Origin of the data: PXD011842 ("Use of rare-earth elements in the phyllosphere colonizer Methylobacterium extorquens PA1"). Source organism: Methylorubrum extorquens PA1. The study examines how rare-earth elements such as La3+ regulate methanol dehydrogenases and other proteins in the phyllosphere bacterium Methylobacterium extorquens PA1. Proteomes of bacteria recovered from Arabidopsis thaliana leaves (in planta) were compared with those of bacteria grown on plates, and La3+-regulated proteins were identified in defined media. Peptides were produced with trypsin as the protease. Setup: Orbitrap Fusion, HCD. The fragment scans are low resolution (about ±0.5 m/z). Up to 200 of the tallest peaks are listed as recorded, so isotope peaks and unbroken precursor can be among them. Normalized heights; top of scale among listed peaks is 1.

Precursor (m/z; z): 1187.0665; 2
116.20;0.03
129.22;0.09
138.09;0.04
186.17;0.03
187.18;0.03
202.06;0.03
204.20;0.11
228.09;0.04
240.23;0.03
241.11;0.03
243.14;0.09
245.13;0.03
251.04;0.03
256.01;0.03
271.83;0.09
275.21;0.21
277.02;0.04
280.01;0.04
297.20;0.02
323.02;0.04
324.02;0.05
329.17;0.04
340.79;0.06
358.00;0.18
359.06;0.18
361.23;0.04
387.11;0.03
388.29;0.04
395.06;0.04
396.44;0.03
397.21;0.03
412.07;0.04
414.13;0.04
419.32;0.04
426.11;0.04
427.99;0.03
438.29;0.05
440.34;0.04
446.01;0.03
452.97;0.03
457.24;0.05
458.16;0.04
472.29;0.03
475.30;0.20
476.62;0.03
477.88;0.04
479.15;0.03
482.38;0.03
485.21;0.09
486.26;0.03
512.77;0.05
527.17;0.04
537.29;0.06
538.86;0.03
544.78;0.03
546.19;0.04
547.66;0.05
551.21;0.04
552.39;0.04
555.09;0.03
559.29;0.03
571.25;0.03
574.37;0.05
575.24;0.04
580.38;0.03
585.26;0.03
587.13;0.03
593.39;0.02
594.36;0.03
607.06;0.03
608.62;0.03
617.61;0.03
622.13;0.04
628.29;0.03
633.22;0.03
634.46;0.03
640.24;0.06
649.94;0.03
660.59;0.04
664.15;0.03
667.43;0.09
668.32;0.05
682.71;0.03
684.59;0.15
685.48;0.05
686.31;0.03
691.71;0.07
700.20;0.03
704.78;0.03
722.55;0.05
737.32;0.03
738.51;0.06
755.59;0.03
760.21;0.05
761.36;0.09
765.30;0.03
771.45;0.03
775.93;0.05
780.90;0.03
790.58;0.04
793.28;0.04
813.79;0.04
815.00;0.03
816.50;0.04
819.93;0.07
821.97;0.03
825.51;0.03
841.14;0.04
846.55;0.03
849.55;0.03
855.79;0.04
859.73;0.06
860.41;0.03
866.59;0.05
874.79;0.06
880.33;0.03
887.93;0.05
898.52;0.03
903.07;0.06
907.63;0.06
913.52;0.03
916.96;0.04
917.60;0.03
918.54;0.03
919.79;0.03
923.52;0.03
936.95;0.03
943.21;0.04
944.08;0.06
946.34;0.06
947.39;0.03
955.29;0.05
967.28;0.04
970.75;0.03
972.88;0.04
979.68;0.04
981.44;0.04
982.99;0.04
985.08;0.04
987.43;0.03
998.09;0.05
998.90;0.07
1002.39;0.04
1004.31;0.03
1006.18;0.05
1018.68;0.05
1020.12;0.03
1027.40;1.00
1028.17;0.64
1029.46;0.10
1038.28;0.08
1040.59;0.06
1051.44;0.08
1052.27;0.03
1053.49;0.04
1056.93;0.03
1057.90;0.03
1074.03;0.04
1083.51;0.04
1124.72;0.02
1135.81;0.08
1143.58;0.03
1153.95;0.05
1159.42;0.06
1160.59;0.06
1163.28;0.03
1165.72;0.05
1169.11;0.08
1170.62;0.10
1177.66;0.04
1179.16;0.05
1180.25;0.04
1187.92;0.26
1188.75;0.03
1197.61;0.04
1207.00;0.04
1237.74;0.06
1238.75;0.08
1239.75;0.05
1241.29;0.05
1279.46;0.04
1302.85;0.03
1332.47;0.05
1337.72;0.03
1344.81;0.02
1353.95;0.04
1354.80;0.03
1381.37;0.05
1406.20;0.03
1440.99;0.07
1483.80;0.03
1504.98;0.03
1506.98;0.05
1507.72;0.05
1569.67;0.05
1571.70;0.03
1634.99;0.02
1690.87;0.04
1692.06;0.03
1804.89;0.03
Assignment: DNQVNLSYSDPSSQTYVSIAGK (confidence 0.90)
Mods: none; Formula: C101H157N27O39; Matched intensity: 12%; Cleavages seen: 11 of 21; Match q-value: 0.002; Precursor neutral mass: 2372.118 Da; Residues whose order the peaks leave open: D1-Q3, L6-S7, Y8-D10, P11-S12, S13-Y16, G21-K22
Fragment matches: 275.21 (y3), 475.30 (y5), 358.00 (b3), 204.20 (y2), 667.43 (b6-NH3), 129.22 (y1-H2O), 1237.74 (y12), 457.24 (b4), 574.37 (y6), 668.32 (b6-NH3 M+1), 1053.49 (y10), 388.29 (y4), 187.18 (y2-NH3), 186.17 (y2-H2O), 771.45 (b7), 571.25 (b5)